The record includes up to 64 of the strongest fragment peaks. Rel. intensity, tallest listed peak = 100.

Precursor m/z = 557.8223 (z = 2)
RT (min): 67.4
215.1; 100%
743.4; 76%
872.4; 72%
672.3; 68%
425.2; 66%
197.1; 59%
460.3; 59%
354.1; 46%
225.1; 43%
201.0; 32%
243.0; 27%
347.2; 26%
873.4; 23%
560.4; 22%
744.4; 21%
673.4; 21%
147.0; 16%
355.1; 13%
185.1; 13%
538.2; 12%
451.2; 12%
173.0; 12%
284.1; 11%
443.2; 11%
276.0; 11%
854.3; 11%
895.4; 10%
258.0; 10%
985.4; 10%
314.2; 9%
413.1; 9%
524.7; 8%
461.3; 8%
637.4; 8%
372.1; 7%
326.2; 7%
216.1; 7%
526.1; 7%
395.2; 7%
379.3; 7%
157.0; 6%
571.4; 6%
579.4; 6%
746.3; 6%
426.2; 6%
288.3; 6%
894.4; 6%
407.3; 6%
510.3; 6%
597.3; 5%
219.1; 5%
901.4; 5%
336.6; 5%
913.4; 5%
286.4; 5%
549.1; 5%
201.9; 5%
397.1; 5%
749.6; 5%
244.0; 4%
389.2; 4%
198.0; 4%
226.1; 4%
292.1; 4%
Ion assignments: y1 (147.0) | y2 (276.0) | y3 (347.2) | y4 (460.3) | y6 (672.3) | y7 (743.4) | y8 (872.4) | y9 (985.4) | b2 (243.0) | b3 (372.1) | y2-H2O (258.0) | y8-H2O (854.3) | b2-H2O (225.1) | b3-H2O (354.1) | b4-H2O (425.2) | b5-H2O (538.2) | b6-H2O (637.4) | a2 (215.1) | b4 or y4-NH3 (443.2) | b3-H2O M+1 (355.1) | y4 M+1 (461.3) | y6 M+1 (673.4) | y7 M+1 (744.4) | y8 M+1 (873.4)
Best hit: ELEAIVLAEK
ID confidence: almost certain
Monoisotopic mass: 1113.6281 Da; Explained intensity: 68%; Cleavages seen: 8 of 9; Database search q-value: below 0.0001; Protein: Guanylate kinase (gmk, D6GR58); Neutral mass: 1113.630 Da; Order not fixed by the main ion series: I5-V6

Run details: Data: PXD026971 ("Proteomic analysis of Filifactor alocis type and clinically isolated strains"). The biological material was derived from Filifactor alocis. Sample conditions: material: cells; medium: fastidious anaerobe agar; time: 3 days; extract: tryptic digest (PreOmics iST). Proteins were proteolysed with trypsin. Recorded with HCD fragmentation (instrument: Orbitrap Fusion). Expect fragment mass errors of up to 0.5 m/z.